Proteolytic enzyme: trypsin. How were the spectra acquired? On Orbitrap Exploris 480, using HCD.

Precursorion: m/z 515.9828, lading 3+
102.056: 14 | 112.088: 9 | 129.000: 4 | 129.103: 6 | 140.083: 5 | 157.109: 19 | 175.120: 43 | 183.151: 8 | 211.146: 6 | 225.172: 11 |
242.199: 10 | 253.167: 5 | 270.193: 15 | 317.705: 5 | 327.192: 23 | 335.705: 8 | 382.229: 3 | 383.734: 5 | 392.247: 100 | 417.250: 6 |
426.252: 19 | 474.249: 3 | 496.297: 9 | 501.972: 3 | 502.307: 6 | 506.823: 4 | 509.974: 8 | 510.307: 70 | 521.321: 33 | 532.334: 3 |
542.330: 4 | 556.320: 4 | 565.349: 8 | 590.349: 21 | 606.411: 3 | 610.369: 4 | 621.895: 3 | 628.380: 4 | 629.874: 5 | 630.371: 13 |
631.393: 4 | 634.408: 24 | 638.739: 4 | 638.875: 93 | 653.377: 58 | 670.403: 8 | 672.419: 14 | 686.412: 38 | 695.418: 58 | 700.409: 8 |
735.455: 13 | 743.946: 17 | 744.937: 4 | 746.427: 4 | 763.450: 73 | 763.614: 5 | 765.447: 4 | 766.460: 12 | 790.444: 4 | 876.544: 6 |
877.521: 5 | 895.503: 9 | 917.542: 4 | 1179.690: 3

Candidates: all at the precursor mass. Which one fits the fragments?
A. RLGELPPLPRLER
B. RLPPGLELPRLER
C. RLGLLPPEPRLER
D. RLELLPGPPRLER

Select B (RLPPGLELPRLER).

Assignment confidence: firm
Annotated peaks: imm E = 102.056, imm R-NH3 = 112.088, y1-H2O = 157.109, y1 = 175.120, int. LP-CO = 183.151, int. LP = 211.146, a2 = 242.199, b2-NH3 = 253.167, b2 = 270.193, b6++ = 317.705, y5-NH3++ = 327.192, y5++ = 335.705, b7++ = 382.229, y6-NH3++ = 383.734, y6++ = 392.247, y3 = 417.250, y11+++ = 426.252, parent-H2O+++ = 509.974, parent-NH3+++ = 510.307, b5 = 521.321, y4-NH3 = 556.320, b10++ = 565.349, y10++ = 590.349, a6 = 606.411, b11++ = 621.895, y11-H2O++ = 629.874, b6 = 634.408, y11++ = 638.875, y5-NH3 = 653.377, y5 = 670.403, b12++ = 686.412, y12++ = 695.418, a7 = 735.455, b7-NH3 = 746.427, b7 = 763.450, y6-NH3 = 766.460, y7-NH3 = 895.503, y10 = 1179.690